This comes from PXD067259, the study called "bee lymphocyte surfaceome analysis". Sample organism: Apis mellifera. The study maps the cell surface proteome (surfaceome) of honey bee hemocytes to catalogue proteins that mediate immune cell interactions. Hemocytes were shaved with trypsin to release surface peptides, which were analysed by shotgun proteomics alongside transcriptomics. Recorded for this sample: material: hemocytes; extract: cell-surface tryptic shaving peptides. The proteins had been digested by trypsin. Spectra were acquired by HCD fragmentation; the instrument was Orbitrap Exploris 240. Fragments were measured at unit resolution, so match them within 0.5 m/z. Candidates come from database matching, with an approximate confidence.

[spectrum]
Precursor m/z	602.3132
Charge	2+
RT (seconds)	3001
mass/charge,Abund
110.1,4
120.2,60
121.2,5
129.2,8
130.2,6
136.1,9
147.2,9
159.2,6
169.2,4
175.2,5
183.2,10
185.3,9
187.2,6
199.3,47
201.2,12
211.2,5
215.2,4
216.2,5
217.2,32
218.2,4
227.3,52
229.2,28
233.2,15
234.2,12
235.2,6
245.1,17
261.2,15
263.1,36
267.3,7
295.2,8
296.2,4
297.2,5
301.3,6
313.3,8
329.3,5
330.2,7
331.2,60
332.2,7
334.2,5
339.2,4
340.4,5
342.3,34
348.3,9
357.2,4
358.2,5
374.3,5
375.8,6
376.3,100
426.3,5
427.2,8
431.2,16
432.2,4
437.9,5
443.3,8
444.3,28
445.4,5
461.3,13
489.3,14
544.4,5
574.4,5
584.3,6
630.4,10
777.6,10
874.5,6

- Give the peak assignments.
  147.2,y1 +K
234.2,y2 +S
331.2,y3 +P
444.3,y4 +L
630.4,y5 +W
777.6,y6 +F
874.5,y7 +P
437.9,y7 2+
183.2,b2 +[Gln->pyro-Glu]-QA
330.2,b3 +F
427.2,b4 +P
574.4,b5 +F
129.2,y1-H2O
216.2,y2-H2O
217.2,y2-NH3
426.3,y4-H2O
313.3,y3-H2O or b3-NH3
120.2,imm(F)
159.2,imm(W)
445.4,y4 isotope

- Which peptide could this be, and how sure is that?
  [Gln->pyro-Glu]-QAFPFWLPSK
Confidence: secure
Close rivals: none close